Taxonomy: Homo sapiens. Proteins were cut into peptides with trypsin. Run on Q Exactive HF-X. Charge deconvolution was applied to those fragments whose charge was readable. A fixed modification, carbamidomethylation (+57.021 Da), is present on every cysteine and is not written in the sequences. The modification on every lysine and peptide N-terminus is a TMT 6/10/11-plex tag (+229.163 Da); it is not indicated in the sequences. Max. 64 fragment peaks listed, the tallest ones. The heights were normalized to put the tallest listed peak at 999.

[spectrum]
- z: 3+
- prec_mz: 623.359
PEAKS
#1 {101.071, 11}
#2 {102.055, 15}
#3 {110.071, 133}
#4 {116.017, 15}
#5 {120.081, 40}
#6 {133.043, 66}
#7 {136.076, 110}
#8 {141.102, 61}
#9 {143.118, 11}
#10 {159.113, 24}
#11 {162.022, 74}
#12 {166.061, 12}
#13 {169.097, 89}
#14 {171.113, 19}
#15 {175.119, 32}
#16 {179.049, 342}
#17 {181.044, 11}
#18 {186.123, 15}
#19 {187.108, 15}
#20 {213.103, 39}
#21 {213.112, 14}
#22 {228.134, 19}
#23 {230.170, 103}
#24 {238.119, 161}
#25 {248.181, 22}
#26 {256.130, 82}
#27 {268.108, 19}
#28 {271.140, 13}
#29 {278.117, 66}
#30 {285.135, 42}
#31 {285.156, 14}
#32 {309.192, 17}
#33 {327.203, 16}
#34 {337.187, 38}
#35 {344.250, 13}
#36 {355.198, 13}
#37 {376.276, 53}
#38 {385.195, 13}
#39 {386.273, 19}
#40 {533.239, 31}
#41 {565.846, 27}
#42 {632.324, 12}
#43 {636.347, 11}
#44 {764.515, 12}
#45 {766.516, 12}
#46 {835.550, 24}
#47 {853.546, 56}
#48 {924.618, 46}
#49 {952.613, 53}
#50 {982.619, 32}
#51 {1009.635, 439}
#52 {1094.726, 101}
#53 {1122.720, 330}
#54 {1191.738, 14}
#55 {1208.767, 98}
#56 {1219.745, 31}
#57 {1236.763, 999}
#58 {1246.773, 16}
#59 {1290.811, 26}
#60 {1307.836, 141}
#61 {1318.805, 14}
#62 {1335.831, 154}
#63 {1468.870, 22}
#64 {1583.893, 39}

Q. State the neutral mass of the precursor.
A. Mass (neutral) 1867.055 Da, computed as (m/z − 1.00728) × 3.

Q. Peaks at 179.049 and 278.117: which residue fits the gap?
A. Here the gap is 99.068, a match for valine (V) with its residue mass of 99.068.

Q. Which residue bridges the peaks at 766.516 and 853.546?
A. Subtraction gives 87.030, which matches the residue mass of serine (S) (87.032).

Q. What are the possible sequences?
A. RPLVASVGLNVPASVC [99%]

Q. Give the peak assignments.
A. 1236.763 is b10, 1009.635 is b8, 179.049 is y1, 1122.720 is b9, 238.119 is PAS-H2O internal, 1335.831 is b11, 1307.836 is a11, 230.170 is tag ion, 1094.726 is a9, 1208.767 is a10, 169.097 is PA internal, 256.130 is PAS internal, 133.043 is imm C(cam), 278.117 is y2, 141.102 is PA-CO internal, 853.546 is b6, 952.613 is b7, 924.618 is a7, 533.239 is y5, 1219.745 is b10-NH3, 159.113 is SV-CO internal, 386.273 is b1, 171.113 is VA internal, 228.134 is LN internal, 327.203 is LNV internal, 187.108 is SV internal, 285.156 is GLN internal, 1318.805 is b11-NH3, 355.198 is VPAS internal, 766.516 is b5, 143.118 is VA-CO internal

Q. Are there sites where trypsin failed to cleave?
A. Missed cleavages: none.

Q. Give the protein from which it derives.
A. Putative cytochrome b-c1 complex subunit Rieske-like protein 1 (UQCRFS1P1, P0C7P4), residues 71 to 86; the same sequence is also encoded elsewhere (other genes: 1).

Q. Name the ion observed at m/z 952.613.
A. That peak, m/z 952.613, is b7: the first 7 residues (RPLVASV), charge 1+.